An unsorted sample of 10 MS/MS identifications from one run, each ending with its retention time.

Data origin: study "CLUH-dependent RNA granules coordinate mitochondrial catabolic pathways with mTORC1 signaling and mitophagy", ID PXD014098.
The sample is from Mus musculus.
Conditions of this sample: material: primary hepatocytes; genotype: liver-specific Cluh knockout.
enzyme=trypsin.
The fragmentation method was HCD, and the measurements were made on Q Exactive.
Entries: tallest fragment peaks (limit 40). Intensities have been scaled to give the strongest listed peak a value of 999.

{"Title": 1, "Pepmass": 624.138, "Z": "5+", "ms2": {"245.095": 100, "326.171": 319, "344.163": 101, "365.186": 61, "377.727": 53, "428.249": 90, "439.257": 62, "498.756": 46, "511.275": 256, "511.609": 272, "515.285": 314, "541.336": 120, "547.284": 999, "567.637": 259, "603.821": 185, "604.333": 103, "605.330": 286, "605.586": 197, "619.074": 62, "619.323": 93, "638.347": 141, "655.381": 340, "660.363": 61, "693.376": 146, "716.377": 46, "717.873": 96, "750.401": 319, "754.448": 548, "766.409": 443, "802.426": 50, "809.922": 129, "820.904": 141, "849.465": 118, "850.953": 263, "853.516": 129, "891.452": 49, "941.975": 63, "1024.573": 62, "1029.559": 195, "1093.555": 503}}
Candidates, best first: {"KADIINVVNGPITYSPDILPM[Oxidation]VGPHQGVR": "99%"}
Annotation:
* 547.284 = y10²⁺
* 754.448 = b7
* 1093.555 = y10
* 766.409 = y14²⁺
* 655.381 = b6
* 326.171 = int PDI
* 750.401 = y7
* 515.285 = y10-CH4SO²⁺
* 511.609 = y14³⁺ isotope
* 511.275 = y14³⁺
* 1029.559 = y10-CH4SO
* 603.821 = y11²⁺
* 693.376 = y6
* 638.347 = b6-NH3
* 853.516 = b8
* 809.922 = y15²⁺
* 541.336 = b5
* 849.465 = y8
* 344.163 = int PM[Oxidation]V
* 245.095 = int PM[Oxidation]
* 717.873 = y13²⁺
* 428.249 = b4
* 941.975 = y17²⁺
* 439.257 = int PDIL
* 1024.573 = b10
* 660.363 = y12²⁺
* 365.186 = y10³⁺
* 377.727 = b7²⁺
* 891.452 = y16²⁺
* 498.756 = y9²⁺
tR = 169.9 min

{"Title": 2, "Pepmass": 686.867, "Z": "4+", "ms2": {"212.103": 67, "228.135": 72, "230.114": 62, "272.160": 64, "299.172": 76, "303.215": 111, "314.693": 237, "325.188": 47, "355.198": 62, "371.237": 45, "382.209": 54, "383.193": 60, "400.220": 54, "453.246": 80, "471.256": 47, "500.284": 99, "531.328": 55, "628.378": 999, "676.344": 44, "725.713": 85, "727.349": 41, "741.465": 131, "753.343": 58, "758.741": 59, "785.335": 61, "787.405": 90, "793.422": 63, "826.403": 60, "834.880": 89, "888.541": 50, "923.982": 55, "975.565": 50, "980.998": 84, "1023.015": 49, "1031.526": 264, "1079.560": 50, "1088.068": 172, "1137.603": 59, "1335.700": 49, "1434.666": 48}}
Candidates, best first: {"GLQTAVLTNNFHLSSGESFLPLDRK": "99%"}
Annotation:
* 628.378 = y5
* 1031.526 = y18²⁺
* 314.693 = y5²⁺
* 1088.068 = y19²⁺
* 741.465 = y6
* 303.215 = y2
* 725.713 = y19³⁺
* 980.998 = y17²⁺
* 453.246 = b5-H2O
* 299.172 = b3
* 212.103 = int QT-H2O
* 272.160 = int TAV
* 793.422 = y14²⁺
* 230.114 = int QT
* 383.193 = b4-NH3
* 1137.603 = y20²⁺
* 758.741 = y20³⁺
* 923.982 = y16²⁺
* 531.328 = y4
* 382.209 = b4-H2O
* 400.220 = b4
* 1079.560 = y19-NH3²⁺
* 975.565 = y8
* 888.541 = y7
* 1335.700 = y12
* 1023.015 = y18-NH3²⁺
* 471.256 = b5
* 371.237 = y6²⁺
tR = 171.8 min

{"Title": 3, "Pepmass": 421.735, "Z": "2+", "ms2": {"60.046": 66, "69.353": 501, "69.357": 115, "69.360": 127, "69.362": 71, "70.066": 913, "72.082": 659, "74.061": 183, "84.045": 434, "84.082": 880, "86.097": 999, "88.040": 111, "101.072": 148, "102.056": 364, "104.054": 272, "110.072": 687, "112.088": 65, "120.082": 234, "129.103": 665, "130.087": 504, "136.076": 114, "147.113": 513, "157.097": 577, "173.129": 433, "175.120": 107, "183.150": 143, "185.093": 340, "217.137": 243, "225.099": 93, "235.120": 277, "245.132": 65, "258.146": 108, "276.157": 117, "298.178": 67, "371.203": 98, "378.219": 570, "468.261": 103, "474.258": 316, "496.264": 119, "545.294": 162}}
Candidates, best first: {"SPLAPTEK": "99%"}
Annotation:
* 86.097 = immonium L/I
* 70.066 = immonium P
* 84.082 = immonium K-NH3
* 129.103 = y1-H2O
* 157.097 = a2
* 378.219 = y7²⁺
* 147.113 = y1
* 130.087 = y1-NH3
* 84.045 = immonium E-H2O
* 102.056 = immonium E
* 185.093 = b2
* 474.258 = y4
* 74.061 = immonium T
* 545.294 = y5
* 276.157 = y2
* 258.146 = y2-H2O
* 298.178 = b3
* 60.046 = a1
tR = 30.4 min

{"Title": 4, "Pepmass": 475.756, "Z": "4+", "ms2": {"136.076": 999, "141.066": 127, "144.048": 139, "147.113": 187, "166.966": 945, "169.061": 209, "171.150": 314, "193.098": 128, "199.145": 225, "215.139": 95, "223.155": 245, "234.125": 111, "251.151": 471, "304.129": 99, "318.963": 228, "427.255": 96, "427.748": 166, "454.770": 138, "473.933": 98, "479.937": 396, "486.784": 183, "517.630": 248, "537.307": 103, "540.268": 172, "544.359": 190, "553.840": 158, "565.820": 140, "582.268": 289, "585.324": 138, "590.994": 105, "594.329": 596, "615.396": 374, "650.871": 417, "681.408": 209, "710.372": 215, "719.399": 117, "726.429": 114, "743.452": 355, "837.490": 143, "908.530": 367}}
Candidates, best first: {"EGYLHIGGTTQQAQRLK": "99%"}
Annotation:
* 136.076 = immonium Y
* 594.329 = y11²⁺
* 251.151 = int LH
* 650.871 = y12²⁺
* 479.937 = y13³⁺
* 615.396 = y5
* 743.452 = y6
* 582.268 = b5-H2O
* 517.630 = y14³⁺
* 223.155 = int LH-CO
* 169.061 = b2-H2O
* 544.359 = y4
* 147.113 = y1
* 486.784 = y8²⁺
* 427.748 = y7-NH3²⁺
* 565.820 = y10²⁺
* 585.324 = y11-H2O²⁺
* 719.399 = y13²⁺
* 726.429 = y6-NH3
* 590.994 = y16³⁺
* 537.307 = y9²⁺
tR = 72.8 min

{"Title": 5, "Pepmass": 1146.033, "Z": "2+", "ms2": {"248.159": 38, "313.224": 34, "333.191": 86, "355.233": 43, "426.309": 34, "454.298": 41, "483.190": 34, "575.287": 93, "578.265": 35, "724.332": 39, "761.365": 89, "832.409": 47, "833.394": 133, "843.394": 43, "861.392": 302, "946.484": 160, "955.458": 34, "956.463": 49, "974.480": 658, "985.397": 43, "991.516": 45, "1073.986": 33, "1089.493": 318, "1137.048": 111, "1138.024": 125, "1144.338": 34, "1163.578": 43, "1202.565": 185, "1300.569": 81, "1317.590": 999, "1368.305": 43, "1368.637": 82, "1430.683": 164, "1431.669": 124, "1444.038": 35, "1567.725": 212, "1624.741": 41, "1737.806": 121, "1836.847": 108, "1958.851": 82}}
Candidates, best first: {"MSYTLQHLPMPC[Carbamidomethyl]AWNQWK": "99%"}
Annotation:
* 1317.590 = y10
* 974.480 = b8
* 1089.493 = y8
* 861.392 = b7
* 1567.725 = y12
* 1202.565 = b10
* 1430.683 = y11
* 946.484 = a8
* 833.394 = a7
* 575.287 = y4
* 761.365 = y5
* 333.191 = y2
* 1958.851 = b16
* 1300.569 = y10-NH3
* 956.463 = b8-H2O
* 832.409 = y6
* 724.332 = b6
* 578.265 = b5-H2O
* 955.458 = y15²⁺
* 483.190 = b4
tR = 169.0 min

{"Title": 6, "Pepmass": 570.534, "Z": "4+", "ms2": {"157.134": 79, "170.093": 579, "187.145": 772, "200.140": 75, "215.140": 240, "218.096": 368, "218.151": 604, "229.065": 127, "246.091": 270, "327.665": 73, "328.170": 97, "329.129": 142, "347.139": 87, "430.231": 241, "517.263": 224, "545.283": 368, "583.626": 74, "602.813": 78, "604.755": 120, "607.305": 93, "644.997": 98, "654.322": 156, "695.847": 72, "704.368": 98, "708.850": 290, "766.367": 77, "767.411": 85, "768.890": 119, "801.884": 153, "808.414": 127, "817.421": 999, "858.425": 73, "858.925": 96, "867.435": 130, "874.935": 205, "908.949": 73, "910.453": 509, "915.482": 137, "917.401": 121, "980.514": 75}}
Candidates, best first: {"NMTLADPENRQLEIHSPDAK": "99%"}
Annotation:
* 817.421 = y14²⁺
* 187.145 = int TL-CO
* 218.151 = y2
* 910.453 = y16²⁺
* 218.096 = a2
* 545.283 = y14³⁺
* 246.091 = b2
* 430.231 = y4
* 215.140 = int TL
* 517.263 = y5
* 874.935 = y15²⁺
* 654.322 = y6
* 329.129 = b3-H2O
* 808.414 = y14-H2O²⁺
* 229.065 = b2-NH3
* 768.890 = y13²⁺
* 704.368 = y12²⁺
* 644.997 = y17³⁺
* 607.305 = y16³⁺
* 347.139 = b3
* 767.411 = y7
* 200.140 = y2-H2O
* 583.626 = y15³⁺
* 327.665 = y6²⁺
tR = 93.0 min

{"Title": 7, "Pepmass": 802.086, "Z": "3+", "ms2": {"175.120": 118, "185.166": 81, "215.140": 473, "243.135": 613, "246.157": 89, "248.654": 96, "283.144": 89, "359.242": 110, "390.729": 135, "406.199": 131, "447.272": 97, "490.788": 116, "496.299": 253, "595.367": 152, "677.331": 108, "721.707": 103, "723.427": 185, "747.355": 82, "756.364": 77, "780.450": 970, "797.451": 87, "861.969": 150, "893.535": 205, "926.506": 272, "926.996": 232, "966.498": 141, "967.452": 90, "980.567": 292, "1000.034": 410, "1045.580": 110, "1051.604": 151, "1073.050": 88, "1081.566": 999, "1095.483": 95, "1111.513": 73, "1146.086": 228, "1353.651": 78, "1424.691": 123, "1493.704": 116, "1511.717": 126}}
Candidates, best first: {"LEYFEERPFAAASIGQVHLAR": "99%"}
Annotation:
* 1081.566 = y19²⁺
* 780.450 = y7
* 243.135 = b2
* 215.140 = a2
* 1000.034 = y18²⁺
* 980.567 = y9
* 926.506 = y17²⁺
* 496.299 = y4
* 1146.086 = y20²⁺
* 893.535 = y8
* 723.427 = y6
* 595.367 = y5
* 1051.604 = y10
* 861.969 = y16²⁺
* 390.729 = y7²⁺
* 406.199 = b3
* 1511.717 = b13
* 1424.691 = b12
* 175.120 = y1
* 1493.704 = b13-H2O
* 490.788 = y9²⁺
* 359.242 = y3
* 677.331 = b11²⁺
* 447.272 = y8²⁺
* 248.654 = y4²⁺
* 967.452 = b7
* 246.157 = y2
* 1073.050 = y19-NH3²⁺
* 797.451 = y15²⁺
* 747.355 = b13-H2O²⁺
* 1353.651 = b11
* 756.364 = b13²⁺
tR = 145.1 min

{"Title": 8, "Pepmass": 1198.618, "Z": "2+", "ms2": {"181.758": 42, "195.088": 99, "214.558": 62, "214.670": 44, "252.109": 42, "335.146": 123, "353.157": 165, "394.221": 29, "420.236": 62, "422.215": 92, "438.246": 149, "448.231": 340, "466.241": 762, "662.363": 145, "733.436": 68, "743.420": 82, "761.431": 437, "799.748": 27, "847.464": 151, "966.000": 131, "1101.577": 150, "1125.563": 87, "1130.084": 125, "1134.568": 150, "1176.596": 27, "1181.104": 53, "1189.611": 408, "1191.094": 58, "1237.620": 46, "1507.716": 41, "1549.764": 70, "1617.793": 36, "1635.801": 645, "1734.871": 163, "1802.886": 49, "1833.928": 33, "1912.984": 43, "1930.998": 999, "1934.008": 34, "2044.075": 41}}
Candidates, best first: {"HGGTIPVVPTAEFQDRISGASEK": "99%"}
Annotation:
* 1930.998 = y18
* 466.241 = b5
* 1635.801 = y15
* 761.431 = b8
* 1189.611 = precursor-H2O²⁺
* 448.231 = b5-H2O
* 353.157 = b4
* 1734.871 = y16
* 847.464 = y8
* 1101.577 = y21²⁺
* 438.246 = a5
* 662.363 = b7
* 966.000 = y18²⁺
* 1130.084 = y22²⁺
* 335.146 = b4-H2O
* 195.088 = b2
* 1125.563 = b22²⁺
* 743.420 = b8-H2O
* 1549.764 = b15
* 733.436 = a8
* 1237.620 = y11
* 1912.984 = y18-H2O
* 252.109 = b3
* 2044.075 = y19
* 1617.793 = y15-H2O
* 1833.928 = y17
tR = 118.2 min

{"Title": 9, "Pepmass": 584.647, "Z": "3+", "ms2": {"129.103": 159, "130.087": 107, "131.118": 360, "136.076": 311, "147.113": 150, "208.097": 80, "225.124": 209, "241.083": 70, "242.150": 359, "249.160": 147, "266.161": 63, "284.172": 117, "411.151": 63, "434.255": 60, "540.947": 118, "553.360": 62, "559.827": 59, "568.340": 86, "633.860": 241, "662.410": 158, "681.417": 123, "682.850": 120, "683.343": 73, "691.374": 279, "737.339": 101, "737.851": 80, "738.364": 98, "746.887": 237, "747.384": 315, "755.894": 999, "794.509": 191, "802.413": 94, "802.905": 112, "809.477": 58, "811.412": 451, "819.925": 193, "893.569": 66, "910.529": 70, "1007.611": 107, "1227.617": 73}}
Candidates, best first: {"LQEDMQNVLQRLHK": "99%"}
Annotation:
* 755.894 = y12²⁺
* 811.412 = y13-NH3²⁺
* 242.150 = b2
* 747.384 = y12-NH3²⁺
* 691.374 = y11²⁺
* 633.860 = y10²⁺
* 746.887 = y12-H2O²⁺
* 225.124 = b2-NH3
* 819.925 = y13²⁺
* 794.509 = y6
* 129.103 = y1-H2O
* 147.113 = y1
* 681.417 = y5
* 284.172 = y2
* 1007.611 = y8
* 130.087 = y1-NH3
* 568.340 = y9²⁺
* 893.569 = y7
* 266.161 = y2-H2O
* 553.360 = y4
* 559.827 = y9-NH3²⁺
tR = 108.0 min

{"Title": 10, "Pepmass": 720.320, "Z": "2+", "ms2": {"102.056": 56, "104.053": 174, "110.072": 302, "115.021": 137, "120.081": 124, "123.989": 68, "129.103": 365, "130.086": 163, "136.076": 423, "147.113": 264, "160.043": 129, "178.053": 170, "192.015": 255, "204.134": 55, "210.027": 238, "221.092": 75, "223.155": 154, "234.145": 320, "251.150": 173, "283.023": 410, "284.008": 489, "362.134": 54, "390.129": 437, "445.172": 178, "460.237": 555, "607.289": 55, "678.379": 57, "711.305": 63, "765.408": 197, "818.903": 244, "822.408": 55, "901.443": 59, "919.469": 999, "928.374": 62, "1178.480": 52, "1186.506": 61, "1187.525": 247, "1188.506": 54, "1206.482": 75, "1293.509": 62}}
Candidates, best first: {"[Gln->pyro-Glu]-QDYMPSDRMVSK": "99%"}
Annotation:
* 919.469 = y8
* 460.237 = y8²⁺
* 390.129 = b3
* 136.076 = immonium Y
* 129.103 = y1-H2O
* 234.145 = y2
* 147.113 = y1
* 104.053 = immonium M
* 130.086 = y1-NH3
* 1206.482 = b10
* 711.305 = precursor-H2O²⁺
* 1293.509 = b11
* 901.443 = y8-H2O
* 822.408 = y7
* 607.289 = y10²⁺
* 362.134 = a3
tR = 85.7 min